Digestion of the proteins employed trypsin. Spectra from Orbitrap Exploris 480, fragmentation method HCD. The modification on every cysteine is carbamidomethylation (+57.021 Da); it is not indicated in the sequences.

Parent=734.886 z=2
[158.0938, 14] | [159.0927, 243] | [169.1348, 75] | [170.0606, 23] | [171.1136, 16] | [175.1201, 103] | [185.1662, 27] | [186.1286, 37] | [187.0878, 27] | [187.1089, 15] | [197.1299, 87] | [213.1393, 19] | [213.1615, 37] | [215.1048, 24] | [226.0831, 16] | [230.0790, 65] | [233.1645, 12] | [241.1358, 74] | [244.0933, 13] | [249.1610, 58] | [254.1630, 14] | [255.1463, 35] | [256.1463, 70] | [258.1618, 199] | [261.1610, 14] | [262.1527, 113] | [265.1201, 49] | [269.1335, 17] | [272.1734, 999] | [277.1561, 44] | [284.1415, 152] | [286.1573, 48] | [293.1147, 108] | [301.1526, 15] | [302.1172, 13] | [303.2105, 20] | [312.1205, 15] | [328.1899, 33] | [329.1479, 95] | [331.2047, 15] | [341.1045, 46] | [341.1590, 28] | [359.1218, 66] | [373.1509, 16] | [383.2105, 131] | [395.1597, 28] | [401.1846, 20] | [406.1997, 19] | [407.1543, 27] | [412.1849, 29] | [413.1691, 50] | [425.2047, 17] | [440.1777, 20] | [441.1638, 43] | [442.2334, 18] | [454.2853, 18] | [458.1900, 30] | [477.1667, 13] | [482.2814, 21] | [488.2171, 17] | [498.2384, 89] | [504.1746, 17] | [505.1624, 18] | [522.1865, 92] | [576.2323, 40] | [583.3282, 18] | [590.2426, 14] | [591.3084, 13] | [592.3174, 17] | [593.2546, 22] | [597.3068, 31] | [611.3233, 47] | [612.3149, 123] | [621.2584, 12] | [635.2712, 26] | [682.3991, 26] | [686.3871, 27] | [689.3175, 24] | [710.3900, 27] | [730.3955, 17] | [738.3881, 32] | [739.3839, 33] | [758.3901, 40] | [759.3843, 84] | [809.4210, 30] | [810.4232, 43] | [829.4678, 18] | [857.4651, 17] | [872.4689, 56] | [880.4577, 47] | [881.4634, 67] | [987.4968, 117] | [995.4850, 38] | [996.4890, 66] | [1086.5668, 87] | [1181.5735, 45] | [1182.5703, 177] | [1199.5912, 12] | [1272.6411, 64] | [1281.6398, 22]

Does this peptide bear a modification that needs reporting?
No, there is none to report.

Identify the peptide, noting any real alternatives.
VPWVDLFPGADPR, probability 99%

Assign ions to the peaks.
158.0938 y_1-NH3 | 159.0927 W immonium | 169.1348 a_2 | 175.1201 y_1 | 187.1089 int VD-CO | 197.1299 b_2 | 215.1048 int VD | 233.1645 int LF-CO | 244.0933 int GAD | 254.1630 y_2-H2O | 255.1463 y_2-NH3 | 256.1463 int PW-CO | 258.1618 int WV-CO | 261.1610 int LF | 272.1734 y_2 | 284.1415 int PW | 286.1573 int WV | 328.1899 int VDL | 383.2105 b_3 | 401.1846 int WVD | 454.2853 a_4 | 482.2814 b_4 | 498.2384 y_5-NH3 | 597.3068 b_5 | 611.3233 int PWVDL | 612.3149 y_6 | 682.3991 a_6 | 710.3900 b_6 | 758.3901 int PWVDLF | 759.3843 y_7 | 829.4678 a_7 | 857.4651 b_7 | 872.4689 y_8 | 987.4968 y_9 | 1086.5668 y_10 | 1272.6411 y_11